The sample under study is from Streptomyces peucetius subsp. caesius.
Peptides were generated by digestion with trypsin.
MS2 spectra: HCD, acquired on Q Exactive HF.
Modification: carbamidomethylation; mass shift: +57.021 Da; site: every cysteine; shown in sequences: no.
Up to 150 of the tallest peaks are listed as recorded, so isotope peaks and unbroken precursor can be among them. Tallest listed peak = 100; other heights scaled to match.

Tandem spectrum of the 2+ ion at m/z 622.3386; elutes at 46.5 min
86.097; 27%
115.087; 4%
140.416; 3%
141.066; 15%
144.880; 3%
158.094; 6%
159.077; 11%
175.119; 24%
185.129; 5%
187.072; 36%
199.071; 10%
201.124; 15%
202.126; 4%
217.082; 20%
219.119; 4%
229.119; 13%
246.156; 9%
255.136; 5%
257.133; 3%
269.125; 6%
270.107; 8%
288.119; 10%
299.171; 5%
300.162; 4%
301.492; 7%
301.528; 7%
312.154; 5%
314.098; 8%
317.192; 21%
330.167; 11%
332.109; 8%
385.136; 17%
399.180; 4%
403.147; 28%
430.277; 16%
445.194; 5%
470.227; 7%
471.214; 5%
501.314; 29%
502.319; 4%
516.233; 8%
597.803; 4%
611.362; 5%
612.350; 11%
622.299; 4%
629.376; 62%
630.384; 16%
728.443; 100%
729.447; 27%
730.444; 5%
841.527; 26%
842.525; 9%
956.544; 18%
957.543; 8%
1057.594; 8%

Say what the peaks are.
- y1 +R, 175.12
- y2 +A, 246.16
- y3 +A, 317.19
- y4 +L, 430.28
- y5 +A, 501.31
- y6 +Q, 629.38
- y7 +V, 728.44
- y8 +I, 841.53
- y9 +D, 956.54
- y10 +T, 1057.59
- b2 +AD, 187.07
- b3 +T, 288.12
- b4 +D, 403.15
- b5 +I, 516.23
- y1-NH3, 158.09
- y6-NH3, 612.35
- b3-H2O, 270.11
- b4-H2O, 385.14
- a2, 159.08
- int AL, 185.13
- int DT-H2O, 199.07
- int DI-CO, 201.12
- int DT, 217.08
- int DI, 229.12
- int VQA, 299.17
- int TDI-H2O, 312.15
- int DTD-H2O, 314.10
- int TDI, 330.17
- int DTD, 332.11
- int DTDI, 445.19
- immonium L/I, 86.10
- int DI-CO iso1, 202.13
- y5 iso1, 502.32
- y6 iso1, 630.38
- y7 iso1, 729.45
- y8 iso1, 842.53
- y9 iso1, 957.54

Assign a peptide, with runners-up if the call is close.
ADTDIVQALAAR
Conf.: 0.99
Other possibilities: none in contention